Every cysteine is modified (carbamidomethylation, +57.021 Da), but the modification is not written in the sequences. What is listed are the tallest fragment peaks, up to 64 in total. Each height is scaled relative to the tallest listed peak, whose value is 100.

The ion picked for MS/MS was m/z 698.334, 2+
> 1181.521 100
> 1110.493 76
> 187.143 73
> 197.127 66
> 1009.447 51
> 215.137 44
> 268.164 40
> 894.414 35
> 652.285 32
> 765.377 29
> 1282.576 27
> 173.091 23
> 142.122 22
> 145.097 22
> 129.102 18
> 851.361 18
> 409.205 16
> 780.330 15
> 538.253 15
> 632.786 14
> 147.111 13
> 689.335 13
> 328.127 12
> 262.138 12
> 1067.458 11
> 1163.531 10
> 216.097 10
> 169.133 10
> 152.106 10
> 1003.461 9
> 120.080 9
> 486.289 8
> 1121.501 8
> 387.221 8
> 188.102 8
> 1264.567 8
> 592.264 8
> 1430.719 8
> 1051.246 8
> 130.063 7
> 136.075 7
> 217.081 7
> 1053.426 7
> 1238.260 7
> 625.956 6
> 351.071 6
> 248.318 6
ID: LTATDELNEFDK - 0.99
Calculated mass: 1394.6565 Da; Bonds covered: 11 of 11; Protein match: C2H2-type domain-containing protein (CELE_F10E7.2, Q19307); Position in protein: 28-39; Species: Caenorhabditis elegans; Observed mass: 1394.653 Da; Order not fixed by the main ion series: none
Assignments: immonium F at 120.080; y1-H2O at 129.102; int. TA-CO at 145.097; y1 at 147.111; int. TA at 173.091; a2 at 187.143; b2-H2O at 197.127; b2 at 215.137; int. TD at 217.081; y2 at 262.138; b3-H2O at 268.164; b4 at 387.221; y3 at 409.205; y4 at 538.253; y11-H2O++ at 632.786; y5 at 652.285; precursor-H2O++ at 689.335; y6 at 765.377; y7 at 894.414; y8 at 1009.447; y9 at 1110.493; y10-H2O at 1163.531; y10 at 1181.521; y11-H2O at 1264.567; y11 at 1282.576

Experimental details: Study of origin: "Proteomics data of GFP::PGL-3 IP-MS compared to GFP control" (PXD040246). Species: Caenorhabditis elegans. The sample: material: embryos; treatment: heat stress (26 °C); extract: GFP-Trap immunoprecipitation. Digestion of the proteins employed trypsin. Instrument = Orbitrap Exploris 480; fragmentation = HCD.